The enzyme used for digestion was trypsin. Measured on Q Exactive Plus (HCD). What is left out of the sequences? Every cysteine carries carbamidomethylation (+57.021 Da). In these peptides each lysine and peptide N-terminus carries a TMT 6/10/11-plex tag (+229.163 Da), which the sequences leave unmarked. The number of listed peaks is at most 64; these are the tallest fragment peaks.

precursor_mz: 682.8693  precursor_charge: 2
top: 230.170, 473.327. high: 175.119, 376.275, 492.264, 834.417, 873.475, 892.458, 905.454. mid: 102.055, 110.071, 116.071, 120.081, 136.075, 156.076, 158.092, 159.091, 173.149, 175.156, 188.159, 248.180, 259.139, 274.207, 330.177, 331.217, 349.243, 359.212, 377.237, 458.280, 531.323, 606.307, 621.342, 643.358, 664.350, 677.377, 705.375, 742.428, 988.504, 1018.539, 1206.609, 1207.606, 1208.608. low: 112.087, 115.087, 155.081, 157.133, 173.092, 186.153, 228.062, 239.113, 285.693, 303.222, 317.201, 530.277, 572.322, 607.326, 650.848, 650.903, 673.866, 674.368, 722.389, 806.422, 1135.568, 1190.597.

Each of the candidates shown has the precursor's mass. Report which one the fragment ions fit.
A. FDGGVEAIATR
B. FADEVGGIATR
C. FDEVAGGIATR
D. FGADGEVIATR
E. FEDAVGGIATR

A, which is FDGGVEAIATR. Matches among the b and y ions: 11 for A, 5 for B, 7 for C, 5 for D and 5 for E.

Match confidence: 0.99
Labelled peaks: y1 = 175.119, y5 = 531.323, y9 = 873.475, y10 = 988.504, b1 = 377.237, b2 = 492.264, b4 = 606.307, b5 = 705.375, b6 = 834.417, b7 = 905.454, b8 = 1018.539, y1-NH3 = 158.092, y2-NH3 = 259.139, y3-NH3 = 330.177, a1 = 349.243, a5 = 677.377, a6 = 806.422, p-H2O++ = 673.866, Imm-E = 102.055, Imm-R-NH3 = 112.087, Imm-F = 120.081, cleaved tag = 230.170, p-H2O++ M+1 = 674.368